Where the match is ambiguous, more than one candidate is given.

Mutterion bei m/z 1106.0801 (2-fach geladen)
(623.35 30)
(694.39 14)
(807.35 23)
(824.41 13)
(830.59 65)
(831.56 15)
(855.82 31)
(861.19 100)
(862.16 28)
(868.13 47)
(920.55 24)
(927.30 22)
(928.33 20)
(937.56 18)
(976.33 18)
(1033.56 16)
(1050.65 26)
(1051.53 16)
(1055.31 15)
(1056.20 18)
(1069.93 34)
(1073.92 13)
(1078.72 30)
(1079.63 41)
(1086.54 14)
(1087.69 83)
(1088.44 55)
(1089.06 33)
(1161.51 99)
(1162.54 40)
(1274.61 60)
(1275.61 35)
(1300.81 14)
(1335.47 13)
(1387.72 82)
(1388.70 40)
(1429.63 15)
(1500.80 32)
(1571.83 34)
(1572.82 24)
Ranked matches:
- QIANNVAIIIGQQEEMNAVR - 90%
Modifications: none
Matched intensity: 49%
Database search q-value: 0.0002
Residues whose order the peaks leave open: Q1-V6, G11-Q12, Q13-R20
Fragment assignments: 976.33 is y8 | 1161.51 is y10 | 1274.61 is y11 | 1387.72 is y12 | 1500.80 is y13 | 1571.83 is y14 | 824.41 is b8 | 937.56 is b9 | 1050.65 is b10 | 1086.54 is y9-H2O | 623.35 is b6-NH3 | 694.39 is b7-NH3 | 807.35 is b8-NH3 | 920.55 is b9-NH3 | 1033.56 is b10-NH3 | 1051.53 is b10+i | 1162.54 is y10+i | 1275.61 is y11+i | 1388.70 is y12+i | 1572.82 is y14+i

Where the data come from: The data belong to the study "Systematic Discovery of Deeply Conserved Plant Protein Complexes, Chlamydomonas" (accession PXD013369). Material from Chlamydomonas reinhardtii was analysed. Conditions of this sample: run type: fraction series; strain: UTEX 2337 (cell wall-less); material: whole cells; extract: nuclear extract (CelLytic PN kit); method: size exclusion fractionation (BioSep-SEC-s4000), Orbitrap Fusion; fraction: 14. Cleavage enzyme: trypsin. The fragment scans are low resolution (about ±0.5 m/z).